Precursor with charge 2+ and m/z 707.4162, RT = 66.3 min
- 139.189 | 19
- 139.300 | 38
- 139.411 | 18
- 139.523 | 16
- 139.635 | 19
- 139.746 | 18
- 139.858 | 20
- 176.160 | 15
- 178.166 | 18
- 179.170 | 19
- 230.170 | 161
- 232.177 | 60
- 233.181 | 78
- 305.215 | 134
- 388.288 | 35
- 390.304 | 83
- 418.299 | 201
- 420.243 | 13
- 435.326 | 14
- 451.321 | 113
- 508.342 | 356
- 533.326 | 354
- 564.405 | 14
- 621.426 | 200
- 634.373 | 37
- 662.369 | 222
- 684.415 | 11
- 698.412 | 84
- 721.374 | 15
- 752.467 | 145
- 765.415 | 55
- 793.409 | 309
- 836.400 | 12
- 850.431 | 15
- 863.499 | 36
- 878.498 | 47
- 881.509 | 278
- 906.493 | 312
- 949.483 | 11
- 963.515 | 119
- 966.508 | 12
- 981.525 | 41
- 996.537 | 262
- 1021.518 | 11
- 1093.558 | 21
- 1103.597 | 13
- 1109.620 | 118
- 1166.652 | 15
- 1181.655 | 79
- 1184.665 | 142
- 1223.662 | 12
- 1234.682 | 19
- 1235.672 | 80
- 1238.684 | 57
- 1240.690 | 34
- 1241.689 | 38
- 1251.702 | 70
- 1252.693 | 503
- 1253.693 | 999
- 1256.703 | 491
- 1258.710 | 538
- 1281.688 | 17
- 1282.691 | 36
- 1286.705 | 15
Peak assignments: 305.215 [cleaved tag], 390.304 [a1], 418.299 [b1], 451.321 [y1], 508.342 [y2], 533.326 [b2], 621.426 [y3], 634.373 [a3], 662.369 [b3], 698.412 [precursor-H2O++], 752.467 [y4], 765.415 [a4], 793.409 [b4], 863.499 [y5-H2O], 878.498 [a5], 881.509 [y5], 906.493 [b5], 963.515 [b6], 996.537 [y6]
Likeliest peptide: (+304.21)-LDEMLGK(+304.21)
Conf.: 0.99
PTMs: a TMTpro tag on the N-terminus and a TMTpro tag on K7
Theoretical neutral mass: 1412.8194 Da
Intensity explained: 46%
Cleavages seen: 6 of 6
Source protein: Small integral membrane protein 12 (Smim12, Q78RX3)
Location: 58-64
Neutral mass: 1412.818 Da

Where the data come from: The sample was sourced from Mus musculus. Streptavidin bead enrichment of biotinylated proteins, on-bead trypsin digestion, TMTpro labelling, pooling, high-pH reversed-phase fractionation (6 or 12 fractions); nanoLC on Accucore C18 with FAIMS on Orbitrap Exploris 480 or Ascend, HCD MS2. Experimental condition: extract: streptavidin-enriched biotinylated proteins; fraction: fraction 6. Digest: trypsin. Note that fragmentation was by HCD.